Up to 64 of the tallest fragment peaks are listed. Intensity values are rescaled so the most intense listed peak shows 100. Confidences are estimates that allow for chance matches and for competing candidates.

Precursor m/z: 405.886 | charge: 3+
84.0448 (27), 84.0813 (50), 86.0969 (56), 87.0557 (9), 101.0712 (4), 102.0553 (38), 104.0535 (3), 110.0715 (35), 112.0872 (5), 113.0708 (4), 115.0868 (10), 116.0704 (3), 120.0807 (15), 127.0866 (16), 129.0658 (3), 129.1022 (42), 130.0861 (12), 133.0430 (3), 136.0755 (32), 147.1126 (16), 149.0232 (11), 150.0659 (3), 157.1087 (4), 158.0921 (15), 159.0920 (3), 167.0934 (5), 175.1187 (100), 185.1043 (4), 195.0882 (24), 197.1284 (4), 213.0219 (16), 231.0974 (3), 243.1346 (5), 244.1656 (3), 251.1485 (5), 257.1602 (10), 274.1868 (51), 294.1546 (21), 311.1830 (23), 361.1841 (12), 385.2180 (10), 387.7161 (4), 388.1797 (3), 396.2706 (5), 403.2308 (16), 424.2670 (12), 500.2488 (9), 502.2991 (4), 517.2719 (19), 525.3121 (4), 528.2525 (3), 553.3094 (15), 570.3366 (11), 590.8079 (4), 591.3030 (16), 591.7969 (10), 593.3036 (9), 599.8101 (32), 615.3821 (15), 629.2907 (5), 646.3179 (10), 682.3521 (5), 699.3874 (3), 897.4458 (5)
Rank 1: K(+43.01)RLEENEVR
Conf.: 0.75
Not ruled out: (+43.01)-KRLEENEVR, 0.10
The peaks do not settle the modification site.
Neutral mass: 1214.636 Da
Annotation under the best match: y1 = 175.1187; imm L/I = 86.0969; y2 = 274.1868; imm E = 102.0553; imm E-H2O = 84.0448; b2-NH3 = 311.1830; y4 = 517.2719; y3 = 403.2308; b4-NH3 = 553.3094; y1-NH3 = 158.0921; b3-NH3 = 424.2670; b4 = 570.3366; y5 = 646.3179; y3-H2O = 385.2180; y2-NH3 = 257.1602; y4-NH3 = 500.2488; imm N = 87.0557; imm R-NH3 = 112.0872; b5-NH3 = 682.3521; y5-NH3 = 629.2907; y1-H2O = 157.1087; y6++ = 388.1797; b5 = 699.3874

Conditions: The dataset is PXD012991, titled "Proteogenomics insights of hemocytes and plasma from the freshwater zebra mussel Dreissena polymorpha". Organism: Dreissena polymorpha. Peptides were produced with trypsin as the protease. Acquired on Q Exactive.